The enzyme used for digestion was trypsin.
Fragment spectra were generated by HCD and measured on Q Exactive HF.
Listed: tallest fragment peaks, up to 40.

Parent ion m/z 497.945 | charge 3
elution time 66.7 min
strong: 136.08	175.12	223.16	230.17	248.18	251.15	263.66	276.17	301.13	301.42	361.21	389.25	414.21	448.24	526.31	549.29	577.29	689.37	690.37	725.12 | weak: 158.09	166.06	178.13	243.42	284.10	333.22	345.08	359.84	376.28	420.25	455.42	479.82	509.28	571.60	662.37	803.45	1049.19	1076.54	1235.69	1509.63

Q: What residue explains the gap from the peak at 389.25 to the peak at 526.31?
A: The peaks are 137.06 apart, matching histidine (H) with residue mass 137.06.

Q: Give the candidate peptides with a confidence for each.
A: (tmt)-MSELLYHLTR [99%]

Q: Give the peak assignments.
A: 136.08 -> imm Y, 158.09 -> y1-NH3+, 175.12 -> y1+, 223.16 -> int. HL-CO, 230.17 -> intact tag, 251.15 -> int. HL, 263.66 -> y4++, 276.17 -> y2+, 301.13 -> int. YH, 333.22 -> a1+, 361.21 -> b1+, 389.25 -> y3+, 414.21 -> int. LYH, 420.25 -> a2+, 448.24 -> b2+, 509.28 -> y4-NH3+, 526.31 -> y4+, 549.29 -> a3+, 577.29 -> b3+, 662.37 -> a4+, 689.37 -> y5+, 690.37 -> b4+, 803.45 -> b5+

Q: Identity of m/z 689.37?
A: The peak at m/z 689.37 is the ion y5+, which here means the last 5 residues (YHLTR), charge 1+.

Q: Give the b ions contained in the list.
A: b1, b2, b3, b4 and b5.